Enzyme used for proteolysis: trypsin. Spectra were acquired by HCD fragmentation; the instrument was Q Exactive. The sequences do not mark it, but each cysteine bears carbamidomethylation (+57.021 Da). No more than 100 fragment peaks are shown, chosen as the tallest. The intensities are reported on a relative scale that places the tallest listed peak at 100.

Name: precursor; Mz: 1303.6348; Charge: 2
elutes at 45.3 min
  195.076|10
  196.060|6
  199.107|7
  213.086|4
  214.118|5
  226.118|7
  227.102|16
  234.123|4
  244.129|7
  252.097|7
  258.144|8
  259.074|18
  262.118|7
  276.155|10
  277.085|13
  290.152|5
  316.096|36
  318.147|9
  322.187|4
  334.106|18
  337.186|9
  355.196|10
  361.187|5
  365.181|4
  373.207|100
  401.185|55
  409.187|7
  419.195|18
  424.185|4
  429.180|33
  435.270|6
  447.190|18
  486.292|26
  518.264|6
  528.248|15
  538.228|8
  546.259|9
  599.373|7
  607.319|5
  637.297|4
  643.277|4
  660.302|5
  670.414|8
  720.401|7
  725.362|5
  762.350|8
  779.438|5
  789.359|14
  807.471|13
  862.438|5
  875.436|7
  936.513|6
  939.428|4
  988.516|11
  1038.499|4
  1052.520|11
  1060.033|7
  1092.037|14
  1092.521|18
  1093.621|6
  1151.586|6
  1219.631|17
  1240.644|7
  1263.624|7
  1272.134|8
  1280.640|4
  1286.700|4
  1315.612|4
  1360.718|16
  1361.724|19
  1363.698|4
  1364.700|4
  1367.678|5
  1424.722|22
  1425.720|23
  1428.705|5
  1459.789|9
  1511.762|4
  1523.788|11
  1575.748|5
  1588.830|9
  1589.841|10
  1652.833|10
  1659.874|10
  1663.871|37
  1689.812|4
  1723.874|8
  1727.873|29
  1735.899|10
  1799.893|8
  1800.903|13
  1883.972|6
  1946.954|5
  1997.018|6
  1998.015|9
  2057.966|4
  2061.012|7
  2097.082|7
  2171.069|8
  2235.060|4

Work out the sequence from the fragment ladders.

Precursor record: m/z 1303.6348 | charge 2+ | neutral mass 2605.255 Da.

We read the y series from the C-terminus, starting from water plus a proton (19.018):
y2 276.155: +257.137 = perhaps E + K, or R + T (order unknown)
y3 373.207: +97.052 = P
y4 486.292: +113.085 = L/I
y5 599.373: +113.081 = L/I
y6 670.414: +71.041 = A
y7 807.471: +137.057 = H
y8 936.513: +129.042 = E
y(n) 1424.722: +488.209 = a gap that this step does not resolve
y(n) 1523.788: +99.066 = V
y(n) 1652.833: +129.045 = E
y(n) 1799.893: +147.060 = F
y(n) 1946.954: +147.061 = F
y(n) 2061.012: +114.058 = N
Gap between the last y ion and the whole peptide (MH+): 545.25 = a gap that this step does not resolve

b ladder, starting at 1.007 for a proton, read from the N-terminus:
b2 277.085: +276.078 = perhaps E + M(+15.99) (order unknown)
b3 334.106: +57.021 = G
b4 447.190: +113.084 = L/I
b5 546.259: +99.069 = V
b6 660.302: +114.043 = N

Sequence with mass gaps: <276.078>GLVNFFEV<488.209>EHALLP<257.137>. Each L may be isoleucine.

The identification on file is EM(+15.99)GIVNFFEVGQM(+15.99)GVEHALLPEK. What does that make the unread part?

276.078: EM(+15.99), 276.078 by calculation
488.209: GQM(+15.99)GV, 488.205 by calculation
257.137: EK, 257.138 by calculation
Whole peptide: calculated 2605.256 Da, measured 2605.255.

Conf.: near certain
Interpreted peaks:
b2-CH4SO	213.086
y2-H2O	258.144
b2-H2O	259.074
y2	276.155
b2	277.085
b3-H2O	316.096
int(M(+15.99)GI)	318.147
int(HAL)	322.187
b3	334.106
y3-H2O	355.196
int(VNF)	361.187
y3	373.207
int(NFF)	409.187
a4	419.195
int(FFE)	424.185
b4-H2O	429.180
int(HALL)	435.270
b4	447.190
y4	486.292
a5	518.264
b5-H2O	528.248
int(NFFE)	538.228
b5	546.259
y5	599.373
b6-NH3	643.277
b6	660.302
y6	670.414
b7-H2O	789.359
y7	807.471
y8	936.513
y13-CH4SO	1360.718
y13-CH4SO M+1	1361.724
y13	1424.722
y13 M+1	1425.720
y14-CH4SO	1459.789
y14	1523.788
y15-CH4SO	1588.830
y15-CH4SO M+1	1589.841
y15	1652.833
y16-CH4SO	1735.899
y16	1799.893
y16 M+1	1800.903
y17	1946.954
y18-CH4SO	1997.018
y18-CH4SO M+1	1998.015
y18	2061.012